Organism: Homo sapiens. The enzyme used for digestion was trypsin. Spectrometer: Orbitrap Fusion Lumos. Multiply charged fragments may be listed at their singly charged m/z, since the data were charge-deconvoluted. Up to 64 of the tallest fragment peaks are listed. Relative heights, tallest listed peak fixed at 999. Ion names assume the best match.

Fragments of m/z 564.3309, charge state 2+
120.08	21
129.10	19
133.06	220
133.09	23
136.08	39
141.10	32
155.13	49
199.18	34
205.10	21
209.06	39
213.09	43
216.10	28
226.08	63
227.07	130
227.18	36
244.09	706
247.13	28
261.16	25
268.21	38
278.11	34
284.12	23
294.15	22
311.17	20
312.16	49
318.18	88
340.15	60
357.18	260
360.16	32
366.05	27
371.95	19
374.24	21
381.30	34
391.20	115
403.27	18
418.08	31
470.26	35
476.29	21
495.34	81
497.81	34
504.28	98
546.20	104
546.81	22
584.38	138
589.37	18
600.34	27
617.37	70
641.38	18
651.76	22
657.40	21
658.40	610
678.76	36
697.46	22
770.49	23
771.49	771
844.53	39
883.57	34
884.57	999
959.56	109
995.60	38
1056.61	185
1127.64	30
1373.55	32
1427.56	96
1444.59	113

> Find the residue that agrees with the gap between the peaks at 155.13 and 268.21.
Taking the difference yields 113.08, in agreement with leucine or isoleucine (L/I), residue mass 113.08.

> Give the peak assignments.
m/z 884.57: y7
m/z 771.49: y6
m/z 244.09: b2
m/z 658.40: y5
m/z 357.18: b3
m/z 227.07: b2-NH3
m/z 391.20: int. IYN
m/z 504.28: int. LIYN
m/z 495.34: y4
m/z 226.08: b2-H2O
m/z 340.15: b3-NH3
m/z 155.13: y1
m/z 136.08: Y immonium
m/z 268.21: y2
m/z 995.60: y8-NH3
m/z 227.18: int. LI
m/z 470.26: b4
m/z 381.30: y3
m/z 199.18: int. LI-CO
m/z 278.11: int. YN
m/z 216.10: a2
m/z 641.38: y5-NH3

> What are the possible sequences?
DQLIYNLLK(+8) (99%)

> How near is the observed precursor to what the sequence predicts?
m/z (calc) = 564.3312; error = -0.5 ppm.

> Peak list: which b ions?
b2, b3 and b4.

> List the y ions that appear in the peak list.
y1, y2, y3, y4, y5, y6 and y7.